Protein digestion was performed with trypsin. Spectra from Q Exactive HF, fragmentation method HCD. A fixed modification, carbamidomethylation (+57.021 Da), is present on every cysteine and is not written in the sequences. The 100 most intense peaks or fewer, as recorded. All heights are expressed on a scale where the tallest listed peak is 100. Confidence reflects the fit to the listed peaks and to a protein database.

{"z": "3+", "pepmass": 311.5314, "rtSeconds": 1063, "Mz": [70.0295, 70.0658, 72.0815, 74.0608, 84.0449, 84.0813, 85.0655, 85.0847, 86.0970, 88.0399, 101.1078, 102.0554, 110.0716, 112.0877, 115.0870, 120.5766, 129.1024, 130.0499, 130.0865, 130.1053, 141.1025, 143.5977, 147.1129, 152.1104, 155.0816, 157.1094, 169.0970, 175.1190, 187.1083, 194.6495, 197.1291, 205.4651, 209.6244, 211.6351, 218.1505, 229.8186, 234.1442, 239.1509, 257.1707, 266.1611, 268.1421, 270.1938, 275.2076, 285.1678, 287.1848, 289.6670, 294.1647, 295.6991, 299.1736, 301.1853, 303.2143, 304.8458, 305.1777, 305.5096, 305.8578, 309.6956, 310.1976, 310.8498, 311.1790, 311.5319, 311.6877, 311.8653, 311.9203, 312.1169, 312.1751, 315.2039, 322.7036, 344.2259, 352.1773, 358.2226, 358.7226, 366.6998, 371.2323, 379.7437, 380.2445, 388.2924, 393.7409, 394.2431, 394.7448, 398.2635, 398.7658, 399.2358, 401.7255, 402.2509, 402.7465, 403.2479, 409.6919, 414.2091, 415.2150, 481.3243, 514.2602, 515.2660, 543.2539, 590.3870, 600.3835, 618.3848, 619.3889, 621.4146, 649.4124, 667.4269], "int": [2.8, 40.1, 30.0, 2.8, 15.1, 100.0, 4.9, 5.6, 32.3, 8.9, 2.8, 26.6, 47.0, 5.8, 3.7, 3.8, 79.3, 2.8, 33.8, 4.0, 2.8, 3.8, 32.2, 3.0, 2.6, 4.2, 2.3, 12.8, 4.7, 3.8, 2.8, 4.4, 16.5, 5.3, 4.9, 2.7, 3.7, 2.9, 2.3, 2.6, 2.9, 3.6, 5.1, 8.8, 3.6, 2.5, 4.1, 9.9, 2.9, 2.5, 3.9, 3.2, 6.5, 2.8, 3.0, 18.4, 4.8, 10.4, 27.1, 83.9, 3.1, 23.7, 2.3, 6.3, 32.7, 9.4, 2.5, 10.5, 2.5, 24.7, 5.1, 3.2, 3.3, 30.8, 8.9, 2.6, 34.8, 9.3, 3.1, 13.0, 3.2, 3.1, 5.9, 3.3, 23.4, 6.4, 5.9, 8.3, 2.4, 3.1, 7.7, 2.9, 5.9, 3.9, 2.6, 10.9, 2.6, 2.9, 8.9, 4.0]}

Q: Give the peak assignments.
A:
K-NH3 immonium: 84.08
precursor^3: 311.53
y1-H2O: 129.10
H immonium: 110.07
P immonium: 70.07
b7^2: 393.74
y1-NH3: 130.09
y1: 147.11
V immonium: 72.08
b6^2: 358.22
precursor^3 iso1: 311.87
b5^2: 309.70
y7^2: 398.26
b5: 618.38
y3: 315.20
b7^2 iso1: 394.24
R-NH3 immonium: 112.09
K-NH3 immonium iso1: 85.08
b3^2: 211.64
b6^2 iso1: 358.72
y2: 218.15
b5^2 iso1: 310.20
y1-H2O iso1: 130.11
y6: 667.43
a5: 590.39
y7^2 iso1: 398.77
b7^2 iso2: 394.74
internal KRPV: 481.32
precursor-NH3^3: 305.86
y1^2: 74.06
K immonium: 101.11
b5 iso1: 619.39
b2: 266.16
b5-NH3^2: 301.19

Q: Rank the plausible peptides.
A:
  HKRPVPAK, probability 0.99